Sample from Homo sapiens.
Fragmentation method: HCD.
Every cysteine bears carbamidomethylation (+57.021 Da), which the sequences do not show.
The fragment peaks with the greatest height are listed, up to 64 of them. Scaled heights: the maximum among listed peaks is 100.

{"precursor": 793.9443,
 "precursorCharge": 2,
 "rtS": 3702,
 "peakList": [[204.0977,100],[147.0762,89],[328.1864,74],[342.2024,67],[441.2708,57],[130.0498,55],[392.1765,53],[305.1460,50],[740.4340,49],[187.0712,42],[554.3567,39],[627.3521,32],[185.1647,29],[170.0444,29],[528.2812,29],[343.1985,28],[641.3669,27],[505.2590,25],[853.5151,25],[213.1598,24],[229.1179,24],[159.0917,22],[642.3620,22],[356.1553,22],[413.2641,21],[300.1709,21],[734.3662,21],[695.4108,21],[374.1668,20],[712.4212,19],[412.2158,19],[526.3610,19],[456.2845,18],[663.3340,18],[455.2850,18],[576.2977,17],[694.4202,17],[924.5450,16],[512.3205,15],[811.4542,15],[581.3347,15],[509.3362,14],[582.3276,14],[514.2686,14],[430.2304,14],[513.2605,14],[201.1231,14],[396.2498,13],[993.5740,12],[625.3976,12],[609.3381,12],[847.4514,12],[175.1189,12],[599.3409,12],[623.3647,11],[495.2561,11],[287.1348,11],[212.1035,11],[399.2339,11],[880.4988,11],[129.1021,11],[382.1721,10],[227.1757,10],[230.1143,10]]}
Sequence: VLDLLWIASALSTGQ (firm)
Modifications: none
Chemical formula: C73H119N17O22
Calculated mass: 1585.8716 Da
Precursor error: +1.6 ppm
Cleavages seen: 13 of 14
Protein: CMP-N-acetylneuraminate-beta-galactosamide-alpha-2,3-sialyltransferase 2 (ST3GAL2, Q16842)
Protein positions: 221-235
Species: Homo sapiens
Identified fragments:
y1-NH3	130.0498
y1	147.0762
imm. W	159.0917
a2	185.1647
y2-NH3	187.0712
internal LS	201.1231
y2	204.0977
internal ASA-H2O	212.1035
b2	213.1598
internal LL	227.1757
internal LD	229.1179
internal ASA	230.1143
y3-H2O	287.1348
internal LW	300.1709
y3	305.1460
b3	328.1864
internal LDL	342.2024
internal IASA	343.1985
y4-H2O	374.1668
y4	392.1765
b4	441.2708
internal LDLL	455.2850
y5	505.2590
a5	526.3610
internal DLLW	528.2812
b5	554.3567
y6	576.2977
y7	663.3340
y8	734.3662
b6	740.4340
y9	847.4514
b7	853.5151
b9-H2O	993.5740